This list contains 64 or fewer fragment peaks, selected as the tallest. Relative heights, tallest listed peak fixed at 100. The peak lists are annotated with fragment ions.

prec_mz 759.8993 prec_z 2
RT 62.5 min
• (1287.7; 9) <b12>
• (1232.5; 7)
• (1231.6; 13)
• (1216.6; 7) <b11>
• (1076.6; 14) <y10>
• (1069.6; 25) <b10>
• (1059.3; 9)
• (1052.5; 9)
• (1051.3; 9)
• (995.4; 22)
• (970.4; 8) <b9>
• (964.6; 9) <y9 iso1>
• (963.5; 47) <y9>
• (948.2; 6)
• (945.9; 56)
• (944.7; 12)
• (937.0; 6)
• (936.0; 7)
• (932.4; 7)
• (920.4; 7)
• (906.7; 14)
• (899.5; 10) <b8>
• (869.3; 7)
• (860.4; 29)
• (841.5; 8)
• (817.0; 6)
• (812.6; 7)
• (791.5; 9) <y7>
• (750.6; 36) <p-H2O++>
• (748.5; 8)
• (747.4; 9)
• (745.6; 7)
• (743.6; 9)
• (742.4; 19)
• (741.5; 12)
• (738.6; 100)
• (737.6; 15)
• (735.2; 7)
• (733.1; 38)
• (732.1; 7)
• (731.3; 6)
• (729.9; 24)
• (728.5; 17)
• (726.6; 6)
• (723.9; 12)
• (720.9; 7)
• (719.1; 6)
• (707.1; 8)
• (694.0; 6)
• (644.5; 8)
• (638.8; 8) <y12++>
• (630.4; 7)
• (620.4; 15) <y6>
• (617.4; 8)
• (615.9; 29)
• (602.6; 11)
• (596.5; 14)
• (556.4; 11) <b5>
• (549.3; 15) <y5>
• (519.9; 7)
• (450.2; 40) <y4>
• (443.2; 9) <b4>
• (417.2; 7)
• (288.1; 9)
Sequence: IEEALGDK(+43.01)AVFAGR (probable)
Molecular formula: C66H107N19O22
Error: +0.2 ppm
Bonds covered: 9 of 13
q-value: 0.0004
Precursor neutral mass: 1517.784 Da
Order not shown by the fragments: I1-E2, E3-A4, G6-D7, G13-R14

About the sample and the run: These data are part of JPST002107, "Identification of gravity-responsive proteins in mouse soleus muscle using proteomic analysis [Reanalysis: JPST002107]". The sample was taken from Mus musculus. The sample was digested using trypsin. The measurements were made on LTQ Orbitrap Elite. MS2 resolution: low (0.5 m/z tolerance).